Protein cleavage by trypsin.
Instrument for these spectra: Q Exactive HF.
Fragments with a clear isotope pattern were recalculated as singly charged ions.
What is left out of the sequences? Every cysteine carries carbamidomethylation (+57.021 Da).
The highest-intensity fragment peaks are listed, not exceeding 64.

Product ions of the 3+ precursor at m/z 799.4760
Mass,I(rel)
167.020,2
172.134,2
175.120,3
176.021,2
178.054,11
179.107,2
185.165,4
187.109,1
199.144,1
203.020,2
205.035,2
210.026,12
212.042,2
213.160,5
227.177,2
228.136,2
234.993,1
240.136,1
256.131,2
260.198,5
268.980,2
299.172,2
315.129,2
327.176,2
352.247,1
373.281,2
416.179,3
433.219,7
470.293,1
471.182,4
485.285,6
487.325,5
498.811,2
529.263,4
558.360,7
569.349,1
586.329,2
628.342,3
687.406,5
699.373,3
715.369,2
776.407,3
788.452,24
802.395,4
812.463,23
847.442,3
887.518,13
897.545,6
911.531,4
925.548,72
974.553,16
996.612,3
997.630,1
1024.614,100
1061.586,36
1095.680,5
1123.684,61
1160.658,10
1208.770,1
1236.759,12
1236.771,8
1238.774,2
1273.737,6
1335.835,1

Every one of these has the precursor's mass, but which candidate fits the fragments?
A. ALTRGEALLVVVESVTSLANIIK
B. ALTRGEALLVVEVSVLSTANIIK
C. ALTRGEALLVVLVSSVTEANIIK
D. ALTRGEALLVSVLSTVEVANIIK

Answer: C (ALTRGEALLVVLVSSVTEANIIK). Matched fragment ions of the b and y series: 11 for A, 11 for B, 19 for C and 9 for D.

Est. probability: 99%
Interpreted peaks:
185.17	int(LV-CO)
187.11	int(VS)
199.14	int(VV)
213.16	int(LV)
227.18	int(LL)
228.14	int(NI)
260.20	y2
299.17	int(ANI)
315.13	int(EAN)
373.28	y3
416.18	int(TEAN)
470.29	y4-NH3
487.33	y4
558.36	y5
628.34	b6
687.41	y6
699.37	b7
788.45	y7
812.46	b8
887.52	y8
925.55	b9
974.55	y9
1024.61	b10
1061.59	y10
1123.68	b11
1160.66	y11
1208.77	a12
1236.77	b12
1273.74	y12
1335.84	b13